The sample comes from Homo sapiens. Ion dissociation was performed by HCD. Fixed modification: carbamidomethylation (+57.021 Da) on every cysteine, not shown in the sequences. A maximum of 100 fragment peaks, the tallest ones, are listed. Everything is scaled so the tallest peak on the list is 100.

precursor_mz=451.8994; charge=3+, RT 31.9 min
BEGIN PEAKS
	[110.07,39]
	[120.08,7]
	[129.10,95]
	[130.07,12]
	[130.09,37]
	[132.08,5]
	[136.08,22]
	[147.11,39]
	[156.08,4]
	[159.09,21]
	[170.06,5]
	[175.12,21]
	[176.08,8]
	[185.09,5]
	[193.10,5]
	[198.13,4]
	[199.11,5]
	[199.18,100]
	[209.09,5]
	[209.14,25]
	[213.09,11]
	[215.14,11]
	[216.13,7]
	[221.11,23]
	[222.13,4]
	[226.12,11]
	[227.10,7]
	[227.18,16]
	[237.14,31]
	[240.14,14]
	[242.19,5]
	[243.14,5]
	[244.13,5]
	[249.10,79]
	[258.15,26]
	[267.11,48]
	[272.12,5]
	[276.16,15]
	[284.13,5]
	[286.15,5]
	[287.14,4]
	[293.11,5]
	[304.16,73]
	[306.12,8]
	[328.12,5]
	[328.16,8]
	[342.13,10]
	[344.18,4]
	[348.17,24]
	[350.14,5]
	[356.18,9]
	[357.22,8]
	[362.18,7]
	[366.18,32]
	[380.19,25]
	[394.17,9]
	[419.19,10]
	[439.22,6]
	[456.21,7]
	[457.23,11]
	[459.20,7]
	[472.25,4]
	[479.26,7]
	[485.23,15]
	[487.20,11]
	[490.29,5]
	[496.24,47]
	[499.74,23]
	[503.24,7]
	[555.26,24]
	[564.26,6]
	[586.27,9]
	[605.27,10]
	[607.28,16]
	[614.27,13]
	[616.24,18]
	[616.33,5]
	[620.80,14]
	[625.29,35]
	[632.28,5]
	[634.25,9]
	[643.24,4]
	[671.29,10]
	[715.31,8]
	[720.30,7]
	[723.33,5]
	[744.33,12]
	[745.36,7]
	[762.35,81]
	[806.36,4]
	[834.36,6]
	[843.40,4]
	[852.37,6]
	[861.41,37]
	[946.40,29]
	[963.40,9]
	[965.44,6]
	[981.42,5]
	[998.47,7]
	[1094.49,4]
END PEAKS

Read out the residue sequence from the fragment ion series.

The neutral mass is 1352.676 Da for the 3+ precursor at m/z 451.8994.

Start at 19.018 (water plus a proton) and follow the y series from the C-terminus:
y1 147.11: +128.09 = K
y2 276.16: +129.05 = E
y3 439.22: +163.06 = Y
y4 496.24: +57.02 = G
y5 625.29: +129.05 = E
y6 762.35: +137.06 = H
y7 861.41: +99.06 = V
y8 998.47: +137.06 = H
From the last y ion to the intact peptide (MH+): 355.21 = an unassigned stretch

From these steps alone: [355.21 Da]HVHEGYEK.

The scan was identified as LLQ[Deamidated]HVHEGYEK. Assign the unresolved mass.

- LLQ[Deamidated]: calculated 355.211, observed 355.21
Its calculated mass is 1352.672 Da, and the precursor gives 1352.676.

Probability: 99%
Interpreted peaks: 199.18 -> a2 | 129.10 -> y1-H2O | 762.35 -> y6 | 496.24 -> y4 | 110.07 -> imm. H | 147.11 -> y1 | 130.09 -> y1-NH3 | 861.41 -> y7 | 625.29 -> y5 | 366.18 -> internal Q[Deamidated]HV | 258.15 -> y2-H2O | 380.19 -> internal LQ[Deamidated]H | 555.26 -> y9-H2O(2+) | 499.74 -> y8(2+) | 136.08 -> imm. Y | 227.18 -> b2 | 607.28 -> y5-H2O | 276.16 -> y2 | 620.80 -> y10(2+) | 744.33 -> y6-H2O | 487.20 -> internal HEGY | 998.47 -> y8 | 503.24 -> internal Q[Deamidated]HVH | 479.26 -> internal LQ[Deamidated]HV | 439.22 -> y3 | 564.26 -> y9(2+) | 350.14 -> internal EGY | 843.40 -> y7-H2O